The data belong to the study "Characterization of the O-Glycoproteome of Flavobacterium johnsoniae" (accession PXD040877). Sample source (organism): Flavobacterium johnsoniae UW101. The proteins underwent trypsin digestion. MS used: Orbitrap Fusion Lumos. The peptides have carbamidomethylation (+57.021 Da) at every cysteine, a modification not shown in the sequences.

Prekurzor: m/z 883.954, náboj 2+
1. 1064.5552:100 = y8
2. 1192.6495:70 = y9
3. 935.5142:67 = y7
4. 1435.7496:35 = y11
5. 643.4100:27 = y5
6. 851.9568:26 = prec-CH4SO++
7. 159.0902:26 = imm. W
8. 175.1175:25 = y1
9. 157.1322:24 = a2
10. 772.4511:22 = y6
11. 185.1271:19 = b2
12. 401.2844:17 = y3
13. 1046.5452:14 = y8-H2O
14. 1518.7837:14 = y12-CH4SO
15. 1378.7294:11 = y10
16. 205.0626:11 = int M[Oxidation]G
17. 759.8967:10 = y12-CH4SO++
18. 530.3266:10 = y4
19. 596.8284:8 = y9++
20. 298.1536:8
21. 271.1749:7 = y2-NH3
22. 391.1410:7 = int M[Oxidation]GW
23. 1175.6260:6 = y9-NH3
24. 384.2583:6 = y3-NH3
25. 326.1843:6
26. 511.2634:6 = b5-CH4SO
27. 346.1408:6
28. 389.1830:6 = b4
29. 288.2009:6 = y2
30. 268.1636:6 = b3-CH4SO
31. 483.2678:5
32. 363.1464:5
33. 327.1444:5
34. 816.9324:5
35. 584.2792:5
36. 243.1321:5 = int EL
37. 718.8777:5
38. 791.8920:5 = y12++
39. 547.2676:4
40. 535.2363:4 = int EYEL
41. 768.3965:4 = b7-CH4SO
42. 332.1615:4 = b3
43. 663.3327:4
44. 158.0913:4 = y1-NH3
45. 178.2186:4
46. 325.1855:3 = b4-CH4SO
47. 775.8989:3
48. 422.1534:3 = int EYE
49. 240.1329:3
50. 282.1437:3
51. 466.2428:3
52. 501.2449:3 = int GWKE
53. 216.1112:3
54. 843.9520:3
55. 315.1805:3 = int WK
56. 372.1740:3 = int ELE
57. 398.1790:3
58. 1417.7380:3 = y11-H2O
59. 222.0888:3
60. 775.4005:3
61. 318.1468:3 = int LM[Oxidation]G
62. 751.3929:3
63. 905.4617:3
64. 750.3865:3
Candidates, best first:
1. ALM[Oxidation]GWKEYELELLR (high, 99%)
PTMs: oxidation on M3
Molecular formula: C81H127N19O23S
Intensity explained: 87%
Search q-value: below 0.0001
Source protein: Carbamoyl-phosphate synthase, large subunit (carB, A5FNT7)
Location: 210-223
Protein's organism: Flavobacterium johnsoniae
Neutral mass: 1765.893 Da
Residues the ladder does not order: A1-L2